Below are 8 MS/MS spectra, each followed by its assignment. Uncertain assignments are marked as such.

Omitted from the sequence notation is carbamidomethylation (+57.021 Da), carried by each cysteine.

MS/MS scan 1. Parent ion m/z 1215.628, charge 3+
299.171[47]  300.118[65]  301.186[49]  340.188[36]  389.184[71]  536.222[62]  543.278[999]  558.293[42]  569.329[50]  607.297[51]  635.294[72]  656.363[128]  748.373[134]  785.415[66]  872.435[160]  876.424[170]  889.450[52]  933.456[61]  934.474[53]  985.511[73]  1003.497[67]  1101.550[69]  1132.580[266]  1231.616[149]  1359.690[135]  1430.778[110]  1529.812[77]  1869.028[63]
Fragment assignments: y5 at 543.278, y6 +I at 656.363, y7 +E at 785.415, y8 +S at 872.435, y9 +L at 985.511, y10 +F at 1132.580, y12 +QV at 1359.690, y13 +A at 1430.778, y14 +V at 1529.812, y17 +PLE at 1869.028, b3 +M(ox)LQ at 389.184, b4 +M(ox) at 536.222, b5 +V at 635.294, b6 +L at 748.373, b7 +Q at 876.424, b8 +G at 933.456, y10-NH3^2 at 558.293, b10-H2O at 1101.550, a5 at 607.297, LQG internal at 299.171, PSD internal at 300.118, PLE internal at 340.188
Best match: M(ox)LQM(ox)VLQGSVGTTVNQGPLEVAQVFLSEIPSDPK
Probability correct: 90%

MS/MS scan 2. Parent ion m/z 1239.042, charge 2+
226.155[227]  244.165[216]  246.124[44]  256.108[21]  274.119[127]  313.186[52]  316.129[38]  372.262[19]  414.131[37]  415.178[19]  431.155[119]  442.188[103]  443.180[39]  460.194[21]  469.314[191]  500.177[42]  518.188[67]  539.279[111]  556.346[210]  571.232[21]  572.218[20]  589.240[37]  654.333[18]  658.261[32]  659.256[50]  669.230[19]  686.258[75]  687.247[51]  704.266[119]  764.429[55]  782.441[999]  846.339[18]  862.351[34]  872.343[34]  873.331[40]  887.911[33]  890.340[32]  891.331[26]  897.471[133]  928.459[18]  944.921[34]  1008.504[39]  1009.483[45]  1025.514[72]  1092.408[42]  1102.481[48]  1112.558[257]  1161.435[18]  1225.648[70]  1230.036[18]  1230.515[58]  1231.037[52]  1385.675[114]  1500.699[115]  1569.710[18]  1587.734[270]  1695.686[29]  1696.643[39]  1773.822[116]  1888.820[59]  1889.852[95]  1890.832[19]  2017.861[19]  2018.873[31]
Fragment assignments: y2 +PK at 244.165, y3 +K at 372.262, y4 +P at 469.314, y5 +S at 556.346, y7 +PE at 782.441, y8 +D at 897.471, y10 +SQ at 1112.558, y11 +L at 1225.648, y12 +C at 1385.675, y13 +D at 1500.699, y14 +S at 1587.734, y15 +W at 1773.822, y16 +D at 1888.820, y16^2 at 944.921, y17 +E at 2017.861, y18^2 +W at 1102.481, b2 +WS at 274.119, b3 +W at 460.194, b4 +E at 589.240, b5 +D at 704.266, b6 +W at 890.340, b8 +SD at 1092.408, y2-H2O at 226.155, y7-H2O at 764.429, y9-NH3 at 1008.504, y14-H2O at 1569.710, b2-H2O at 256.108, b3-H2O at 442.188, b4-H2O at 571.232, b5-H2O at 686.258, b6-H2O at 872.343, a2 at 246.124, a6 at 862.351, precursor-H2O^2 at 1230.036, precursor-NH3^2 at 1230.515, SPK internal at 313.186, WE internal at 316.129, WED internal at 431.155, SWED internal at 518.188, PESPK internal at 539.279, y17 iso1 at 2018.873
Best match: WSWEDWSDCLSQDPESPKPK
Probability correct: 99%

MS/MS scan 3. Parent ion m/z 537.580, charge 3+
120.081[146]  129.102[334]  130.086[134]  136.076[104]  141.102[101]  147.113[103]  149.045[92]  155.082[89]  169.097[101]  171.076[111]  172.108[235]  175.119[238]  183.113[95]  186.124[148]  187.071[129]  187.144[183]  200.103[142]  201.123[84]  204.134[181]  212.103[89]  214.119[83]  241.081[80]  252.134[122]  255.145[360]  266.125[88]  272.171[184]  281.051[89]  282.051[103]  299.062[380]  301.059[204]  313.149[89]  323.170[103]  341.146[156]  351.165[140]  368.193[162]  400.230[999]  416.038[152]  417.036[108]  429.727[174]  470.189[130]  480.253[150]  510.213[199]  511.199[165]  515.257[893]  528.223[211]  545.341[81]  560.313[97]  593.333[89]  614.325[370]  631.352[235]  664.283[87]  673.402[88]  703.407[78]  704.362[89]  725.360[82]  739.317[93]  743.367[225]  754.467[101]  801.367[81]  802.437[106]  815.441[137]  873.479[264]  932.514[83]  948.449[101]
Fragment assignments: y1 +R at 175.119, y2 +P at 272.171, y3^2 +A at 172.108, y4 +G at 400.230, y5 +D at 515.257, y6 +V at 614.325, y7 +E at 743.367, b4 at 368.193, b5 +C at 528.223, b8 +PGG at 739.317, y2-NH3 at 255.145, y7-H2O at 725.360, b4-NH3 at 351.165, b5-H2O at 510.213, b5-NH3 at 511.199, b7-H2O at 664.283, PA-CO internal at 141.102, PG internal at 155.082, PA internal at 169.097, GE internal at 187.071, PGG internal at 212.103, PGGE internal at 341.146, PGGEE internal at 470.189
Best match: QPAACPGGEEVDGAPR
Probability correct: 99%

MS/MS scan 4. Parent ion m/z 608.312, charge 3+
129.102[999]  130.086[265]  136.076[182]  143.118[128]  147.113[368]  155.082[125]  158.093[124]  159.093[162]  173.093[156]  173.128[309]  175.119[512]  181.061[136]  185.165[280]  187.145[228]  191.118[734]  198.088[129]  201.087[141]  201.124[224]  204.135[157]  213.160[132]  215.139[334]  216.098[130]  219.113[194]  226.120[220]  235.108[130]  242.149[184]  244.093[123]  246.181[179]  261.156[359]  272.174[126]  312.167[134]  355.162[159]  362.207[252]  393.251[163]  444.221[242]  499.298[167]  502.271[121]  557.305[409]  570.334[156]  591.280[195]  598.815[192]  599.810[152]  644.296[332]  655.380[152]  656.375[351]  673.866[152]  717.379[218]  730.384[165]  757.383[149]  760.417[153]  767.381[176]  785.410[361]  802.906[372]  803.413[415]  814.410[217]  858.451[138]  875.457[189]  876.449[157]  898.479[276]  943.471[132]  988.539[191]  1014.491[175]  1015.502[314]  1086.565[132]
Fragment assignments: y1 +K at 147.113, y2 +N at 261.156, y6 at 760.417, y7 +D at 875.457, y8 +L at 988.539, y11^2 +TEK at 673.866, y12^2 +S at 717.379, y14^2 +GN at 802.906, y15^2 +F at 876.449, b2 +AF at 219.113, y1-H2O at 129.102, y1-NH3 at 130.086, a2 at 191.118, y14^2 iso1 at 803.413
Best match: AFGNSTEKLDEELKNK
Probability correct: 99%

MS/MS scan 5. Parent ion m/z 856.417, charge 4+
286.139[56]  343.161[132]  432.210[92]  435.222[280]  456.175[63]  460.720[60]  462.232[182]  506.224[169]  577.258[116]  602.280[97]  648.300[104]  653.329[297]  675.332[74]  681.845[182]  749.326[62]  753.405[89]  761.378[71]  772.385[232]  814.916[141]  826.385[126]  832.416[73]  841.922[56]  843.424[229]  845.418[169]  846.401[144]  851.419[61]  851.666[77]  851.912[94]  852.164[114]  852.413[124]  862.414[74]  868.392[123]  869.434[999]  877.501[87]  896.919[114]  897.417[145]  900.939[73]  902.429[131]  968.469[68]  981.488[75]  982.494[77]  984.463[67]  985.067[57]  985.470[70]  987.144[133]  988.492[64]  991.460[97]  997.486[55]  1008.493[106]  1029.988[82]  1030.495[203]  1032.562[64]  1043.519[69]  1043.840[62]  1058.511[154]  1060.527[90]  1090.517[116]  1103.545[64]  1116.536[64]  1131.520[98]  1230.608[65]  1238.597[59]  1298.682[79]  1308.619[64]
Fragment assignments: y5 at 675.332, y6 +P at 772.385, y7 +P at 869.434, y7^2 at 435.222, y8 +D at 984.463, y9 +F at 1131.520, y15^2 at 900.939, y27^3 at 987.144, y7-H2O at 851.419, y7-NH3 at 852.413, b9-H2O at 845.418, b9-NH3 at 846.401, b19-NH3^2 at 968.469, precursor-H2O^4 at 851.912, precursor-NH3^4 at 852.164, PEIFD internal at 602.280, y8 iso1 at 985.470
Best match: SVNYAAGLSPYADKGKCGLPEIFDPPEELER
Probability correct: 60%

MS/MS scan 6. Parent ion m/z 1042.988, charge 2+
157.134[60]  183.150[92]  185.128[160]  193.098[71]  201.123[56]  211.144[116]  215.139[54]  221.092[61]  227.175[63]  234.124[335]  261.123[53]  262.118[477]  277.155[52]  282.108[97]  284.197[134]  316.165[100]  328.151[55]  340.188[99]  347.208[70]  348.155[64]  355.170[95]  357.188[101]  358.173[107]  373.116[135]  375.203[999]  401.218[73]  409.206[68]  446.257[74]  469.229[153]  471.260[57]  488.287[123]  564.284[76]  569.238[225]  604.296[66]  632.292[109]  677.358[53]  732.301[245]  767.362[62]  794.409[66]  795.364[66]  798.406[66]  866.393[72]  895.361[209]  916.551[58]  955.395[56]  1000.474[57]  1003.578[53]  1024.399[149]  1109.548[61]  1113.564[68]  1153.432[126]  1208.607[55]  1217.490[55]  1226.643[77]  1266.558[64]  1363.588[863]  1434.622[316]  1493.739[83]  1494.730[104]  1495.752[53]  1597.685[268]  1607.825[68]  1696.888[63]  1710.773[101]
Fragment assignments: y3 +FDK at 409.206, y4 +C at 569.238, y5 +Y at 732.301, y6 +Y at 895.361, y7 +E at 1024.399, y10 +PLE at 1363.588, y11 +A at 1434.622, y12 +Y at 1597.685, y13 +L at 1710.773, b2 +NF at 262.118, b3 +L at 375.203, b4 +L at 488.287, b3-H2O at 357.188, b3-NH3 at 358.173, b4-NH3 at 471.260, a2 at 234.124, a3 at 347.208, PL-CO internal at 183.150, PL internal at 211.144, LL internal at 227.175, LY internal at 277.155, PLE internal at 340.188, PLEE internal at 469.229, PLEEY internal at 632.292
Best match: NFLLYAPLEEYYCFDK
Probability correct: 99%

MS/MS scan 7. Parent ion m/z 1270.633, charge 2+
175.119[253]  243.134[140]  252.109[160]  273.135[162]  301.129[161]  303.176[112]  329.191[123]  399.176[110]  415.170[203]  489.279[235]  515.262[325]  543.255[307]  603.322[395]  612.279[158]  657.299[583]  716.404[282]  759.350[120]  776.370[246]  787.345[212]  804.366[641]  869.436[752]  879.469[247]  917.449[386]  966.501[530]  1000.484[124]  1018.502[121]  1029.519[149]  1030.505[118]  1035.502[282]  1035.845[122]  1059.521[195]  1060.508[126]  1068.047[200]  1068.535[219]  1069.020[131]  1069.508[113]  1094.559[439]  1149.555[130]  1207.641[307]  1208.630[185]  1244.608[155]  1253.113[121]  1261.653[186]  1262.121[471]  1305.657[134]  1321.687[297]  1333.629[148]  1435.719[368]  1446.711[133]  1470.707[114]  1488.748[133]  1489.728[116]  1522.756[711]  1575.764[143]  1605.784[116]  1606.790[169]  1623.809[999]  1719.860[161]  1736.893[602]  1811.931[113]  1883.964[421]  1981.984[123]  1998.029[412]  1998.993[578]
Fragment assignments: y1 +R at 175.119, y2 +Q at 303.176, y4 +SV at 489.279, y5 +N at 603.322, y6 +L at 716.404, y7 +Y at 879.469, y8 +S at 966.501, y9 +Q at 1094.559, y10 +L at 1207.641, y11 +N at 1321.687, y12 +N at 1435.719, y13 +S at 1522.756, y14 +T at 1623.809, y15 +L at 1736.893, y16 +F at 1883.964, y18^2 +HN at 1068.047, y19^2 +Y at 1149.555, b2 +LE at 243.134, b4 +YH at 543.255, b5 +N at 657.299, b6 +F at 804.366, b7 +L at 917.449, b8 +T at 1018.502, b11 +SNN at 1333.629, b12 +L at 1446.711, y14-H2O at 1605.784, y14-NH3 at 1606.790, y15-NH3 at 1719.860, y18-NH3^2 at 1059.521, b6-NH3 at 787.345, b8-H2O at 1000.484, a4 at 515.262, a6 at 776.370, precursor-NH3^2 at 1262.121, HN internal at 252.109, YH-CO internal at 273.135, YH internal at 301.129, HNF internal at 399.176, YHN internal at 415.170
Best match: LEYHNFLTSNNLQSYLNSVQR
Probability correct: 99%

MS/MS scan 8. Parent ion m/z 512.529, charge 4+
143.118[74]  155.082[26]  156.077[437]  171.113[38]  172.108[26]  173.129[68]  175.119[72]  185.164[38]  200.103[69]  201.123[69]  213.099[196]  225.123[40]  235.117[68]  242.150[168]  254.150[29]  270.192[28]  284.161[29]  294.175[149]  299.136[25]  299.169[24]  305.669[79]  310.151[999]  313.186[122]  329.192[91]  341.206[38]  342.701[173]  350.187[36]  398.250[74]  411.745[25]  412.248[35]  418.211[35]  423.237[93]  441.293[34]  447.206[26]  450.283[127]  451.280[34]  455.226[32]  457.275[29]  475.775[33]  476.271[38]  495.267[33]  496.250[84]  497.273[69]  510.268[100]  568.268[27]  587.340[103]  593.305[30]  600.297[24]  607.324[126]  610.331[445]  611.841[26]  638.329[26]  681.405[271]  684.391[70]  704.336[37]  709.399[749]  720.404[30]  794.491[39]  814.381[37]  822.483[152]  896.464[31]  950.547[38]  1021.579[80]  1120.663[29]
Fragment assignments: y1 +H at 156.077, y2 +G at 213.099, y3 +P at 310.151, y4 +L at 423.237, y5 +S at 510.268, b2 +RI at 270.192, b3 +Q at 398.250, b5 +DP at 610.331, b5^2 at 305.669, b6 +V at 709.399, b7 +L at 822.483, b7^2 at 411.745, b8 +Q at 950.547, b8^2 at 475.775, b9 +A at 1021.579, y9-H2O^2 at 455.226, b4-H2O at 495.267, b4-NH3 at 496.250, b5-NH3 at 593.305, a6 at 681.405, a7 at 794.491, AV-CO internal at 143.118, PG internal at 155.082, AV internal at 171.113, QA-CO internal at 172.108, VT-CO internal at 173.129, QA internal at 200.103, VT internal at 201.123, IQ internal at 242.150, QAV internal at 299.169, LQA internal at 313.186
Best match: RIQDPVLQAVTSQTSLPGH
Probability correct: 99%

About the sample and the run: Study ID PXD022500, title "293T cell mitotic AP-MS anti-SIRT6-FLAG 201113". In terms of species, the sample is from Homo sapiens. Sample details: strain: HEK293T; material: cells; treatment: paclitaxel (mitotic arrest); time: mitosis; medium: DMEM with 10% fetal bovine serum; extract: anti-FLAG immunoprecipitation, in-gel digest. Peptides were produced with trypsin as the protease. The instrument in this experiment was Q Exactive HF; ions were fragmented by HCD.